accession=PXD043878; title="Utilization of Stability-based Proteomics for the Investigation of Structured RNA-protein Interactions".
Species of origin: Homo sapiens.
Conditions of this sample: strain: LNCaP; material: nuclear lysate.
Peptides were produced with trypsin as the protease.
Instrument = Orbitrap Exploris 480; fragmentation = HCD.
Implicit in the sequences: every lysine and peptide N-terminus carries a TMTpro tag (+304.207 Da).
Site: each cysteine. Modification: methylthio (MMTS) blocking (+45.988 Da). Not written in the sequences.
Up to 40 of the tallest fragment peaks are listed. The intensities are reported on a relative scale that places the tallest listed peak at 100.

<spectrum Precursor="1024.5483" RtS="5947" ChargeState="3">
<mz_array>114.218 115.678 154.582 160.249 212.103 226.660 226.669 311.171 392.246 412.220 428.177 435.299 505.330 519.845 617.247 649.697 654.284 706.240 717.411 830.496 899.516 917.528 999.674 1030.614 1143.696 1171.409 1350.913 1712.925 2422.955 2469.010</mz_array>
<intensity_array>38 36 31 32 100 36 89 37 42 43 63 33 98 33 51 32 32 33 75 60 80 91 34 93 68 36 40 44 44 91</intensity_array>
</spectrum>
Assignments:
392.246 b1
505.330 b2
717.411 b4
830.496 b5
917.528 b6
1030.614 b7
1143.696 b8
899.516 b6-H2O
311.171 internal PNV
412.220 internal PNVT
428.177 internal PSAGD
Peptide matches:
- SLPDLSLLPNVTGGLAPLPSAGDLFSTD, 0.90
Monoisotopic mass: 3070.6399 Da | Precursor mass error: -5.5 ppm | Cleavages seen: 7 of 27 | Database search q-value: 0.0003 | Protein: Regulation of nuclear pre-mRNA domain-containing protein 1B (RPRD1B, Q9NQG5) | Observed mass: 3070.623 Da | Specificity: one end was not made by the enzyme | Stretches of unproven order: P3-D4, P9-D28